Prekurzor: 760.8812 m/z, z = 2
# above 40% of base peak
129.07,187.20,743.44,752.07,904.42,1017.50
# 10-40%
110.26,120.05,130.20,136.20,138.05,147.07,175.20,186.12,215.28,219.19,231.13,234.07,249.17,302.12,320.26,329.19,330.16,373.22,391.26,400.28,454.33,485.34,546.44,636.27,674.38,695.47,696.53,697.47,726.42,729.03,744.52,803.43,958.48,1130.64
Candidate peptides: {"AM[+15.9949]TALITEQHYAR": "99%"}
Modified residues: oxidation on M2 | Share of listed intensity explained: 40% | Cleavages seen: 9 of 12 | Stretches of unproven order: A1-M2, H10-A12
Matched peaks: 110.26 -> imm(H), 136.20 -> imm(Y), 175.20 -> y1, 219.19 -> b2, 302.12 -> b3-H2O, 320.26 -> b3, 373.22 -> b4-H2O, 391.26 -> b4 or y3-H2O, 546.44 -> y4, 674.38 -> y5, 752.07 -> precursor-H2O++, 803.43 -> y6, 904.42 -> y7, 958.48 -> b9-NH3, 1017.50 -> y8, 1130.64 -> y9

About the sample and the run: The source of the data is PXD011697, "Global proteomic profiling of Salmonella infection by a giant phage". The sample originates from Salmonella phage SPN3US. Recorded for this sample: material: cells; medium: M9CA medium with glucose. Digest: trypsin. Mass spectrometer used: Orbitrap Fusion Lumos. Fragment masses are of low resolution, good to about 0.5 m/z.